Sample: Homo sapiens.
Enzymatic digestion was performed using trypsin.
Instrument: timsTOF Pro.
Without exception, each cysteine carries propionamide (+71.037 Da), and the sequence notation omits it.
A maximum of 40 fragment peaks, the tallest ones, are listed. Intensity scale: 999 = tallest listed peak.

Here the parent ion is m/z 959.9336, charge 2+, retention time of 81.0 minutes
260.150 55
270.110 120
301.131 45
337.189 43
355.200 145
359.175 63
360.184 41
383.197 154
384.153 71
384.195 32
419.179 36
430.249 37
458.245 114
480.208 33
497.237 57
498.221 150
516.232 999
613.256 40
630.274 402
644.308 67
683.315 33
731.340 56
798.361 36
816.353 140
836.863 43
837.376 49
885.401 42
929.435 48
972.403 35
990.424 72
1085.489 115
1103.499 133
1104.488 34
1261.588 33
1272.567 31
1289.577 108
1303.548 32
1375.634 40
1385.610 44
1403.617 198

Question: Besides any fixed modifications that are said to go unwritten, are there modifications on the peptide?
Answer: No.

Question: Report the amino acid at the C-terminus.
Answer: D (aspartate).

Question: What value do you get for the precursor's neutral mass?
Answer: The neutral mass is 1917.853 Da, from (m/z − 1.00728) × 2.

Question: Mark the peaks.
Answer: 419.179 = y4 | 516.232 = y5 +P | 630.274 = y6 +N | 816.353 = y7 +W | 929.435 = y8 +I | 359.175 = b3 +CIA | 458.245 = b4 +V | 644.308 = b6 +GE | 731.340 = b7 +S | 990.424 = b10 +DGS | 1103.499 = b11 +I | 1289.577 = b12 +W | 1403.617 = b13 +N | 498.221 = y5-H2O | 613.256 = y6-NH3 | 972.403 = b10-H2O | 1085.489 = b11-H2O | 1385.610 = b13-H2O | 430.249 = a4 | 1261.588 = a12 | 1375.634 = a13 | 270.110 = int PDG | 301.131 = int WN | 384.153 = int NPDG

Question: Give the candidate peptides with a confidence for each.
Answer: CIAVGESDGSIWNPDGID
Confidence in the match: firm
Could also be: none